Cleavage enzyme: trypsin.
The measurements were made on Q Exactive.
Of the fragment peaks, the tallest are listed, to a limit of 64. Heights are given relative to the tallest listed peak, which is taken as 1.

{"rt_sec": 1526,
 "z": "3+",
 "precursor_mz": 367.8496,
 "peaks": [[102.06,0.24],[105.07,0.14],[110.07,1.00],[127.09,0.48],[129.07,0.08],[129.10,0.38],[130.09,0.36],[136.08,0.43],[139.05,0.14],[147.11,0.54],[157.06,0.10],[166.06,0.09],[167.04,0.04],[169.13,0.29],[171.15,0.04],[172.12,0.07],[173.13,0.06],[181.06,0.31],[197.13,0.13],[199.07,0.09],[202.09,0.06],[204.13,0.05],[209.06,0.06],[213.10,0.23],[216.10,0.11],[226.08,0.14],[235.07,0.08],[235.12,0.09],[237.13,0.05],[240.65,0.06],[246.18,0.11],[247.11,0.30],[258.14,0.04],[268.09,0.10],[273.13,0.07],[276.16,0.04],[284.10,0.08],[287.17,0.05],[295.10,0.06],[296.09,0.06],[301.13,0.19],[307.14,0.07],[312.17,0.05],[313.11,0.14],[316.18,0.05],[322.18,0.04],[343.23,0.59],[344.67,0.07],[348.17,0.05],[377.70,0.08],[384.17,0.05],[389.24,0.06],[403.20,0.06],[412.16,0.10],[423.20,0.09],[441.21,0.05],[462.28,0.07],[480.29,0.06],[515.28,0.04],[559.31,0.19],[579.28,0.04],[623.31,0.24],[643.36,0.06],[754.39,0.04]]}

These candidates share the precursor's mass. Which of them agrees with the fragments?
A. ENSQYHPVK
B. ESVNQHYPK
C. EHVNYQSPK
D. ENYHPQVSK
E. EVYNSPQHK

Option A: ENSQYHPVK.

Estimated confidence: 99%
Ions assigned:
immonium H	110.07
y3	343.23
y1	147.11
immonium Y	136.08
y1-H2O	129.10
y1-NH3	130.09
int(PV-CO)	169.13
a1	102.06
int(YH)	301.13
b2-H2O	226.08
b3-H2O	313.11
int(PV)	197.13
y2	246.18
a2	216.10
int(HP)	235.12
y6-NH3²⁺	377.70
y4-H2O	462.28
y3²⁺	172.12
int(YH-CO)	273.13
y4	480.29
y4²⁺	240.65
y5	643.36
y5²⁺	322.18
y6-NH3	754.39